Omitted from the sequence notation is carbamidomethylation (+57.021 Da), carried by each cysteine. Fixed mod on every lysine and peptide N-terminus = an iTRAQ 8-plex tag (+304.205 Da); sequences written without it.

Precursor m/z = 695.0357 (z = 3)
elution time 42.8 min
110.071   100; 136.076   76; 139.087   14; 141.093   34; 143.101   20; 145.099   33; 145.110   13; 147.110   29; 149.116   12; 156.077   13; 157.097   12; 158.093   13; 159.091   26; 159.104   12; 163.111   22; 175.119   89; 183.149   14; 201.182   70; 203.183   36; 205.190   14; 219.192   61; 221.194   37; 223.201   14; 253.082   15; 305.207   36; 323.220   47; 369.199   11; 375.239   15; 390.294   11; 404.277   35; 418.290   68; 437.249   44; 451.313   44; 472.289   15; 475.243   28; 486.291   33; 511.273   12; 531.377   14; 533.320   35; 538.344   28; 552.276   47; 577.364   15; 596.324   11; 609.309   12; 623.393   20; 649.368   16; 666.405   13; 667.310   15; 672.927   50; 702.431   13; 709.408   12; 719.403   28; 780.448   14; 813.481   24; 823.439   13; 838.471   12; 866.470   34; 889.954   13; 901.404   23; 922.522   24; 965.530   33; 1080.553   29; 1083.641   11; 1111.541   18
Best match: VEWFHN[Deamidated]GQALQVGHR (95%)
Mods: deamidation on N6
Chemical formula: C87[13C]7H139N28[15N]O25
Mass error: +7.2 ppm
Backbone bonds with an ion: 11 of 14
Stretches of unproven order: G7-Q8, Q11-V12, G13-H14
Fragment assignments: immonium H 110.071, y1-NH3 158.093, immonium W 159.091, y1 175.119, y3 369.199, b1 404.277, b2 533.320, y5 596.324, y11^2+ 609.309, y6 709.408, b3 719.403, y7 780.448, a4 838.471, b4 866.470, y9 965.530, y10 1080.553

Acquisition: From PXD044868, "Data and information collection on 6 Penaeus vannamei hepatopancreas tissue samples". This one is from Penaeus vannamei. Recorded for this sample: material: hepatopancreas; treatment: white spot syndrome virus infection; time: 12 h post infection. Proteins were digested with trypsin. Analysis was carried out on Q Exactive HF.